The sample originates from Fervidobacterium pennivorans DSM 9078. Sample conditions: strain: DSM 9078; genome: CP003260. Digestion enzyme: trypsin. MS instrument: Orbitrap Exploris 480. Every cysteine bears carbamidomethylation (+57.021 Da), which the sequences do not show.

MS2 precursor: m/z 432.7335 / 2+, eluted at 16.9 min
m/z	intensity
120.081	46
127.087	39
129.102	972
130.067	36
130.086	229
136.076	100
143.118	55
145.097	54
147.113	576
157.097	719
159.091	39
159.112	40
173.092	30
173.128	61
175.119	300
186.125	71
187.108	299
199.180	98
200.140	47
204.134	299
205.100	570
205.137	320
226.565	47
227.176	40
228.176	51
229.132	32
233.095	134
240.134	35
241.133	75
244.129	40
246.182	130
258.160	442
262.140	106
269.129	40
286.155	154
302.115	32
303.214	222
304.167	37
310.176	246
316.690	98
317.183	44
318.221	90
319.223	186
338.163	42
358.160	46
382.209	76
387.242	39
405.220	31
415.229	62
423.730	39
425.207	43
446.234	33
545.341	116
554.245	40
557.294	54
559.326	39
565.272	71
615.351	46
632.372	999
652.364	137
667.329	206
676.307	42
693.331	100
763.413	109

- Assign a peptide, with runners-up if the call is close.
  TMSLEKR
Estimated confidence: 95%

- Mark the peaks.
  y1	175.119
a2	205.100
b2	233.095
b3-18	302.115
y2	303.214
y5(2+)	316.690
y6(2+)	382.209
y3-17	415.229
prec-18(2+)	423.730
y4	545.341
y5-17	615.351
y5	632.372
y6	763.413

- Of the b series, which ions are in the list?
  b2.

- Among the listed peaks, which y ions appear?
  y1, y2, y4, y5 and y6.

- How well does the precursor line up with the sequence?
  Using the theoretical m/z of 432.7340, one obtains an error of -1.2 ppm.

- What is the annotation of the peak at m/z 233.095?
  m/z 233.095 is identified as b2, representing the first 2 residues (TM), charge 1+.